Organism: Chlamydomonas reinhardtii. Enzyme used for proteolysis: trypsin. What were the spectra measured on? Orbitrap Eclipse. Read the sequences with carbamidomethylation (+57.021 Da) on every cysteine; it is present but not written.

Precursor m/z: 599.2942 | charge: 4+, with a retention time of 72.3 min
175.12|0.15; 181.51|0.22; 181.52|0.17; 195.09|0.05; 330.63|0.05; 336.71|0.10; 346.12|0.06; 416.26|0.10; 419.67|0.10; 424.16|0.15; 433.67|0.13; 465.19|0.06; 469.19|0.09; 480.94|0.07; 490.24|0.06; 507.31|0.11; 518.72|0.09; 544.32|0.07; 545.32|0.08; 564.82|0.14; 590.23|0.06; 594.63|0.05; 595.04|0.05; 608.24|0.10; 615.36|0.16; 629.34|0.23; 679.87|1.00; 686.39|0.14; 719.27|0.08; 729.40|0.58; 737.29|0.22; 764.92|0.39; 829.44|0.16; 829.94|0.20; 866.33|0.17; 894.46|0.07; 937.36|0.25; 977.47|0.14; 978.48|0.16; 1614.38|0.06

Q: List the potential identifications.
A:
1. GHDGGPSEEAVTEDLLDRLLDR (prob. 99%)

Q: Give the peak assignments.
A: y1 at 175.12; b2 at 195.09; y5^2 at 336.71; SEE internal at 346.12; b5 at 424.16; b9^2 at 433.67; b10^2 at 469.19; y8^2 at 507.31; b11^2 at 518.72; y9^2 at 564.82; b7-H2O at 590.23; precursor-NH3^4 at 595.04; b7 at 608.24; y10^2 at 629.34; y11^2 at 679.87; b8-H2O at 719.27; y12^2 at 729.40; b8 at 737.29; y13^2 at 764.92; y14^2 at 829.44; y14^2+i at 829.94; b9 at 866.33; b10 at 937.36
Apparently also in the isolation window: LPYNFLNDMAAQAVAR (3+, m/z 598.64): y4 at 416.26; y5 at 544.32; y6 at 615.36; y7 at 686.39; b8 at 977.47